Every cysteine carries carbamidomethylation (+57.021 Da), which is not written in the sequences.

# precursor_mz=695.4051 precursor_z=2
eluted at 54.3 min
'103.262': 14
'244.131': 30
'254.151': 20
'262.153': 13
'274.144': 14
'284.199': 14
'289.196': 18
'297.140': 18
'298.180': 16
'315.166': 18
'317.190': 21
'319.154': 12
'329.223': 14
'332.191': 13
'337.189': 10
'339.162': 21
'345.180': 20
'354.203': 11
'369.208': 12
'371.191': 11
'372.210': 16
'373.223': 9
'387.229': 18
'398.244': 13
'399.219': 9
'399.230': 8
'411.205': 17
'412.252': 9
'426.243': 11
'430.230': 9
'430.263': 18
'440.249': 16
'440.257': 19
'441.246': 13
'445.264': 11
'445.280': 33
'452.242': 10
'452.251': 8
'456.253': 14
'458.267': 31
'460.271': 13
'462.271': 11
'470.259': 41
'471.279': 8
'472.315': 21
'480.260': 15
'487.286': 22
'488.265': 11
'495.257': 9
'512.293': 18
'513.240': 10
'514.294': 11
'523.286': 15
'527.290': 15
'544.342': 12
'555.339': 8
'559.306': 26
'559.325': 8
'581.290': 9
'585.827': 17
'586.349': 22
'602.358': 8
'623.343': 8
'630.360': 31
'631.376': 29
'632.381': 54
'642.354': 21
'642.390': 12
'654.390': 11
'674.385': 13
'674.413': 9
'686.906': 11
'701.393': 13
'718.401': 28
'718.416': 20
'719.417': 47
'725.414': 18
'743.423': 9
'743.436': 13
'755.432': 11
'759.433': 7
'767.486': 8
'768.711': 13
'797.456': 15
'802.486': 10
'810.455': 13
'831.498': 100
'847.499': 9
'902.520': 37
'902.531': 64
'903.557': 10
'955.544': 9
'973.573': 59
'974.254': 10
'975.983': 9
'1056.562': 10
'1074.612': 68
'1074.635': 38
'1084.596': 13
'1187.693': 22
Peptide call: TTLTAAISSVLANK
Chance of being right: 0.99
Elemental formula: C60H108N16O21
Calculated mass: 1388.7875 Da
Error: +5.9 ppm
Intensity explained: 35%
Bonds covered: 10 of 13
Species: Chryseobacterium nematophagum
Observed mass: 1388.796 Da
Interpreted peaks: 831.498 y8, 1074.612 y11, 902.531 y9, 973.573 y10, 470.259 b5-H2O, 445.280 y4, 244.131 y2-NH3, 631.376 y6, 559.306 b6, 487.286 y10^2, 1187.693 y12, 718.416 y7, 315.166 y3-NH3, 298.180 b3-H2O, 701.393 y7-NH3, 332.191 y3, 544.342 y5, 488.265 b5, 654.390 b7-H2O, 399.219 b4-H2O, 955.544 y10-H2O, 759.433 b8

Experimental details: The sample was taken from Chryseobacterium nematophagum. Sample details: material: culture supernatant (secreted proteins); time: overnight culture; extract: TCA precipitation. Proteolysis was carried out with trypsin. MS/MS acquired on timsTOF HT.